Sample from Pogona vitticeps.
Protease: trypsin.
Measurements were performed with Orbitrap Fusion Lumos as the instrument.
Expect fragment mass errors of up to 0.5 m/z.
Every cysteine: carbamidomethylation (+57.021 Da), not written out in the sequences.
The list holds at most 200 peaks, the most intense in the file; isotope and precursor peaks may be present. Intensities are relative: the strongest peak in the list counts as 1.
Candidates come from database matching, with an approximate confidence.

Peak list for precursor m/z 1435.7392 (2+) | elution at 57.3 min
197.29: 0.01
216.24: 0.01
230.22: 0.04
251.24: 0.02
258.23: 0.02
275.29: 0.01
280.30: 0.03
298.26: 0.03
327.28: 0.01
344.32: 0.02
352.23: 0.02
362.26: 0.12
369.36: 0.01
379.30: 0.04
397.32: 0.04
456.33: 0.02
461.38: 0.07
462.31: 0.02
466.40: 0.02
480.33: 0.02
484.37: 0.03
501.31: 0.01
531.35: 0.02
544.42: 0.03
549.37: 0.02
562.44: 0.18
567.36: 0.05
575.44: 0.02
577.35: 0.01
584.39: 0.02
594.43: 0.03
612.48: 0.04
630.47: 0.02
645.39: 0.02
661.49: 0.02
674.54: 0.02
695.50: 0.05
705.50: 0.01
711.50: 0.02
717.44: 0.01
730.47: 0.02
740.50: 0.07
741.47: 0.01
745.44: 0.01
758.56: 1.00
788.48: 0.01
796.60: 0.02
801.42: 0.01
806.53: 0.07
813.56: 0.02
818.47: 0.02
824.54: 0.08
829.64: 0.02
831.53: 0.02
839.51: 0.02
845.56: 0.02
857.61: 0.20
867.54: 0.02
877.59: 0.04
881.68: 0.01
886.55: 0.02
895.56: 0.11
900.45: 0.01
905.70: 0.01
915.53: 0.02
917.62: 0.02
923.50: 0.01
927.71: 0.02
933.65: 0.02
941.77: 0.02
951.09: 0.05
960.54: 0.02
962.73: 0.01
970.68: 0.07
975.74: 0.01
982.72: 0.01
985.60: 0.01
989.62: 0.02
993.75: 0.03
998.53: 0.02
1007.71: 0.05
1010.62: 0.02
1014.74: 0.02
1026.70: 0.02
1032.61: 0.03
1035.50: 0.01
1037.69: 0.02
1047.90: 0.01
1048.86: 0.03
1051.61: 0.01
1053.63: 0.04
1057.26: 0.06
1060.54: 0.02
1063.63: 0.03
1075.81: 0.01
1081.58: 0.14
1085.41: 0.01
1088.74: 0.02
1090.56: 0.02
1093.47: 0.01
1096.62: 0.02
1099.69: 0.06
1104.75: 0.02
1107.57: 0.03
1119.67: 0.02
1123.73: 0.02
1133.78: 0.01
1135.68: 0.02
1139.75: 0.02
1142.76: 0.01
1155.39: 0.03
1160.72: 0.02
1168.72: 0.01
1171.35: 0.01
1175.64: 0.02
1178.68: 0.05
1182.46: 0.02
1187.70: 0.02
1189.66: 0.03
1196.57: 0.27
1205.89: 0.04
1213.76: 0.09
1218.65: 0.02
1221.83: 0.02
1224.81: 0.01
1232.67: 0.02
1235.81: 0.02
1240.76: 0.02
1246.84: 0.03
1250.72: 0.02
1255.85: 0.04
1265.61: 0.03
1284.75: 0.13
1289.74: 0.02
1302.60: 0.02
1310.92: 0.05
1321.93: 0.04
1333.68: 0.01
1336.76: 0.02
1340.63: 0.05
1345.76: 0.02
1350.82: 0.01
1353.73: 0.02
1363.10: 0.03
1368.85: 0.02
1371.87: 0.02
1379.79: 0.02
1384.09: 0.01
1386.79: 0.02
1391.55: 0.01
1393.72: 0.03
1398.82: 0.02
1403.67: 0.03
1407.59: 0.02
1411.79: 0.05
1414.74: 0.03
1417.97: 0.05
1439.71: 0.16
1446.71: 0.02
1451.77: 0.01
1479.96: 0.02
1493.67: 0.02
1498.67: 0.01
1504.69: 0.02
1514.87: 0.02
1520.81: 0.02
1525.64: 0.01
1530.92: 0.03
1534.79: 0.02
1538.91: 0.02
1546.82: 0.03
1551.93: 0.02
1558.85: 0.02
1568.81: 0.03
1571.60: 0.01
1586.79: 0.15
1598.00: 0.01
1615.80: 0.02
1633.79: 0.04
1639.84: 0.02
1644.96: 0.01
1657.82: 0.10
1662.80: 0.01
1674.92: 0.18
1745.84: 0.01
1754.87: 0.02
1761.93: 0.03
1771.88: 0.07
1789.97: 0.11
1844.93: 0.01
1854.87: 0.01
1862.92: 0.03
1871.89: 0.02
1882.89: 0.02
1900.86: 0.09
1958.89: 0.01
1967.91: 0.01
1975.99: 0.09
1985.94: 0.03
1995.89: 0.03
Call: SYTKSKEAWDSGVFANEIVPVTVSQK
Estimated probability: 0.90
Calculated monoisotopic mass: 2869.4498 Da | Precursor mass error: +4.9 ppm | Share of listed intensity explained: 57% | Precursor neutral mass: 2869.464 Da
Assignments:
mz,ion
362.26,y3+
461.38,y4+
562.44,y5+
661.49,y6+
758.56,y7+
857.61,y8+
970.68,y9+
1099.69,y10+
1213.76,y11+
1284.75,y12+
1530.92,y14+
1674.92,y16+
1789.97,y17+
1975.99,y18+
1310.92,y24++
567.36,b5+
695.50,b6+
824.54,b7+
1081.58,b9+
1196.57,b10+
1340.63,b12+
1439.71,b13+
1586.79,b14+
1657.82,b15+
1771.88,b16+
1900.86,b17+
258.23,y2-NH3+
544.42,y5-H2O+
740.50,y7-H2O+
1414.74,y13-NH3+
806.53,b7-H2O+
877.59,b8-H2O+
1063.63,b9-H2O+
1178.68,b10-H2O+
1265.61,b11-H2O+
1568.81,b14-H2O+
1639.84,b15-H2O+
1754.87,b16-NH3+
1882.89,b17-H2O+
867.54,a8+
1053.63,a9+
895.56,b8+ or y17++